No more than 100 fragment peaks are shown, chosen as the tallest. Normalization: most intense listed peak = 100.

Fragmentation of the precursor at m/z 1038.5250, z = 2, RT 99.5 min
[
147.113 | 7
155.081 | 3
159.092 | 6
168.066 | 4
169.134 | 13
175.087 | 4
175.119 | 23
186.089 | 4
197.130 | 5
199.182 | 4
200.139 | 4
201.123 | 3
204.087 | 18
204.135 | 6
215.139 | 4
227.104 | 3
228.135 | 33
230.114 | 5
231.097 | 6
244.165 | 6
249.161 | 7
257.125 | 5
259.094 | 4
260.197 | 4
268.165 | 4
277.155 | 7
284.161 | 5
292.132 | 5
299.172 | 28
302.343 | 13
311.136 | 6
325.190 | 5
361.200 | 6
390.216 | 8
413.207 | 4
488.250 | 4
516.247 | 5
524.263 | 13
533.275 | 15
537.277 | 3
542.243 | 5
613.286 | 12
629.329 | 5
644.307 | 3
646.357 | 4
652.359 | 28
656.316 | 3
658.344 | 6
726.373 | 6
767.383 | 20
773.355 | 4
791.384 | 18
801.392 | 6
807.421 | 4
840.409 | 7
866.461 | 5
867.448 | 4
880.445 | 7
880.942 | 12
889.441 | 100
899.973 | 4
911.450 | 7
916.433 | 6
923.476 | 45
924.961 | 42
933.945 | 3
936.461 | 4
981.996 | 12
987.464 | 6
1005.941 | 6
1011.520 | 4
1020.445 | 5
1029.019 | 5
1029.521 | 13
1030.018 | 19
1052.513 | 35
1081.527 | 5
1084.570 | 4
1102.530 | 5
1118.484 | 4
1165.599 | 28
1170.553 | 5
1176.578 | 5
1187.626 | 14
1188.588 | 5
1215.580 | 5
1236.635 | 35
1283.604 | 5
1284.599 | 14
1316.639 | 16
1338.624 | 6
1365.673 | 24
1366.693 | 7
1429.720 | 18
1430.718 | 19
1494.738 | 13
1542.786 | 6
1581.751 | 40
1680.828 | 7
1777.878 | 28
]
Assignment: LNAPVSEEALEGVDKYWR
Probability correct: 99%
Chemical formula: C93H142N24O30; Calculated mass: 2075.0324 Da; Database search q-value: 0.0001; Order not fixed by the main ion series: none
Ion assignments: y1 175.12 | y2 361.20 | y3 524.26 | y4 652.36 | y5 767.38 | y6 866.46 | y7 923.48 | y8 1052.51 | y9 1165.60 | y10 1236.64 | y11 1365.67 | y12 1494.74 | y13 1581.75 | y13(2+) 791.38 | y14 1680.83 | y15 1777.88 | y15(2+) 889.44 | y16(2+) 924.96 | y17(2+) 982.00 | b2 228.14 | b3 299.17 | b8 840.41 | b9 911.45 | y15-H2O(2+) 880.45 | y15-NH3(2+) 880.94 | a2 200.14 | prec-H2O(2+) 1029.52 | prec-NH3(2+) 1030.02 | int(PV-CO) 169.13 | int(NA) 186.09 | int(PV) 197.13 | int(EE-CO) 231.10 | int(EE) 259.09 | int(APV) 268.17 | int(PVS) 284.16 | int(PVSE) 413.21 | int(PVSEE) 542.24 | int(PVSEEA) 613.29 | Imm-W 159.09

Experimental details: Protease used: trypsin.